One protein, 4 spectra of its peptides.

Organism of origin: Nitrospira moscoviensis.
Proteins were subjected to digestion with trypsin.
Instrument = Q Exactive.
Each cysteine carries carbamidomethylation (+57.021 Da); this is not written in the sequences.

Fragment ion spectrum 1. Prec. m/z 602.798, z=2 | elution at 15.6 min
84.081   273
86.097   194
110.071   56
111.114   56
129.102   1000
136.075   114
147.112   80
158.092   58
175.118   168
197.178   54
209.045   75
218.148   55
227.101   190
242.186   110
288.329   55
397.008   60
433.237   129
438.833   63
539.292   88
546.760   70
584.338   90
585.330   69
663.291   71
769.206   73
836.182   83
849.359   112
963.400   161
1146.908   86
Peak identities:
- imm. K-NH3, 84.08
- imm. L/I, 86.10
- y1-H2O, 129.10
- y1, 147.11
- y2, 218.15
- b2, 242.19
- y4, 433.24
- y6, 663.29
- y7, 849.36
- y8, 963.40
Candidate: LKNWDDTNAK
ID confidence: very high

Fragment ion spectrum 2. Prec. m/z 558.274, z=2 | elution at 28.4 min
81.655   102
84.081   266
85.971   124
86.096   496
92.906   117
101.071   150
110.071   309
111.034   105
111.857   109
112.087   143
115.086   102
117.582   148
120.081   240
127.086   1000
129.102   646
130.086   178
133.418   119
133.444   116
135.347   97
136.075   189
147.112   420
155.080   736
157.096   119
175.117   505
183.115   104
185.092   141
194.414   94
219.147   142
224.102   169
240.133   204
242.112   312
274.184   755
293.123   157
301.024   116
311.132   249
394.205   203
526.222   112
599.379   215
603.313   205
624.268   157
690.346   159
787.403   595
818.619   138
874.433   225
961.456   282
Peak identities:
- imm. K-NH3, 84.08
- a2, 127.09
- y1-H2O, 129.10
- y1-NH3, 130.09
- y1, 147.11
- b2, 155.08
- PS-CO internal, 157.10
- PS internal, 185.09
- b3-H2O, 224.10
- b3, 242.11
- b4-H2O, 311.13
- y7²⁺, 394.21
- y5, 603.31
- y6, 690.35
- y7, 787.40
- y8, 874.43
- y9, 961.46
Candidate: GPSSPSGNWVK
ID confidence: very high

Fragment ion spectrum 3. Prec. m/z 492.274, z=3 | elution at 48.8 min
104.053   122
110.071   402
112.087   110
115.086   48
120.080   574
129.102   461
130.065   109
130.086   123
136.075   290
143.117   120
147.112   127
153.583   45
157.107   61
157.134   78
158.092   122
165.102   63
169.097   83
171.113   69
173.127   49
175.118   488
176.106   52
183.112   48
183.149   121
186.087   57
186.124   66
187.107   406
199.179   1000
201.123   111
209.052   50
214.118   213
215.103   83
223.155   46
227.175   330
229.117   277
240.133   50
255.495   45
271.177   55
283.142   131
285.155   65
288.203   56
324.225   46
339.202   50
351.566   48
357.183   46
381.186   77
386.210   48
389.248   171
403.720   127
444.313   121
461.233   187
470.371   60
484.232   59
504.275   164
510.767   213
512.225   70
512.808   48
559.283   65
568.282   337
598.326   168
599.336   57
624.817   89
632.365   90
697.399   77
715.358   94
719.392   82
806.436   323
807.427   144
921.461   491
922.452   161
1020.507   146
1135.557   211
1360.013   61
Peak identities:
- imm. R-NH3, 112.09
- y1-H2O, 157.11
- y1-NH3, 158.09
- y1, 175.12
- y3-H2O²⁺, 186.12
- DV-CO internal, 187.11
- a2, 199.18
- ID-CO internal, 201.12
- DV internal, 215.10
- b2, 227.18
- ID internal, 229.12
- y2-NH3, 271.18
- y2, 288.20
- y3, 389.25
- y7²⁺, 403.72
- y8²⁺, 461.23
- y4, 504.28
- y9²⁺, 510.77
- y10-H2O²⁺, 559.28
- y10²⁺, 568.28
- y11²⁺, 624.82
- y5, 632.37
- y6, 719.39
- y7, 806.44
- y8, 921.46
- y10, 1135.56
Candidate: ILIDVDSSKDTLR
ID confidence: very high

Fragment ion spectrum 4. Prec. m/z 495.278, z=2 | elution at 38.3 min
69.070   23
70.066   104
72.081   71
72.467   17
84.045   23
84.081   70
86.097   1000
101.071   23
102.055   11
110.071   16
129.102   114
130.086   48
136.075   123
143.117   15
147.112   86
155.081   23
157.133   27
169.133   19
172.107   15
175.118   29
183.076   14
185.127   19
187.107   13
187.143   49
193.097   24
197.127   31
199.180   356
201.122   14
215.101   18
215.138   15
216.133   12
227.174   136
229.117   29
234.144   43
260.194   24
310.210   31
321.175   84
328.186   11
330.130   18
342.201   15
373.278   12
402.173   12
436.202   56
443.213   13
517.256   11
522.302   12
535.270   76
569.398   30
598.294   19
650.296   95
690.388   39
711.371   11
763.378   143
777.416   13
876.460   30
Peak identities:
- imm. V, 72.08
- imm. K-NH3, 84.08
- imm. L/I, 86.10
- y1-H2O, 129.10
- y1-NH3, 130.09
- y1, 147.11
- DV-CO internal, 187.11
- a2, 199.18
- ID-CO internal, 201.12
- DV internal, 215.10
- y2-H2O, 216.13
- b2, 227.17
- ID internal, 229.12
- y2, 234.14
- y3, 321.18
- IDV internal, 328.19
- DVD internal, 330.13
- LID internal, 342.20
- y4, 436.20
- IDVD internal, 443.21
- y5-H2O, 517.26
- y5, 535.27
- y6, 650.30
- y7, 763.38
- y8, 876.46
Candidate: ILIDVDSSK
ID confidence: very high

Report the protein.
Uncharacterized protein (NITMOv2_2883, A0A0K2GEK4).

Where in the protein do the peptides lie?
LKNWDDTNAK (76-85), ILIDVDSSK (88-96), ILIDVDSSKDTLR (88-100), GPSSPSGNWVK (154-164).

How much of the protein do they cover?
Sequence coverage is 9% (34 of 388 residues).